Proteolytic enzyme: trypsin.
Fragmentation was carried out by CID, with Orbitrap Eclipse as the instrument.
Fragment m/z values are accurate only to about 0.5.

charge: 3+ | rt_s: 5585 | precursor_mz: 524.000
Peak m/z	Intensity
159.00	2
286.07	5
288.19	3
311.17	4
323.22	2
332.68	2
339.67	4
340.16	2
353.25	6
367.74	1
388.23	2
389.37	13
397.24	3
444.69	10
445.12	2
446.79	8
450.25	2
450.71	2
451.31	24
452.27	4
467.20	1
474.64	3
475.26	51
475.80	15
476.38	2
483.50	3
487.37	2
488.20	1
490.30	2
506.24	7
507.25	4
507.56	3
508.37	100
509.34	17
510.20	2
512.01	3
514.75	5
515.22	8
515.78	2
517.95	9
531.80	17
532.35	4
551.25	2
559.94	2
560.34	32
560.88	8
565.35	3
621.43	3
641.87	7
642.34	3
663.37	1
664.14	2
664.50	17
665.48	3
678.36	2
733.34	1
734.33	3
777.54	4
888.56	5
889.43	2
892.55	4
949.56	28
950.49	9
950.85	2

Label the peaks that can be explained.
ion	m/z
y1	451.31
y2	508.37
y3	621.43
y3²⁺	311.17
y4²⁺	339.67
y5²⁺	397.24
b2	565.35
b3	664.50
b4	777.54
b4²⁺	389.37
b5	892.55
b5²⁺	446.79
b6	949.56
b6²⁺	475.26
b7²⁺	531.80
y6-H2O	888.56
y6-H2O²⁺	444.69
b8²⁺ or y8²⁺	560.34
precursor-H2O³⁺	517.95
y2+i	509.34
b3+i	665.48
y6-H2O+i	889.43
b6+i	950.49

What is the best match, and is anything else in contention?
[+304.2071]-FIVLDGLGK[+304.2071] (confidence 99%)

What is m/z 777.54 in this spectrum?
At m/z 777.54 the ion is b4, which denotes the first 4 residues (FIVL), charge 1+.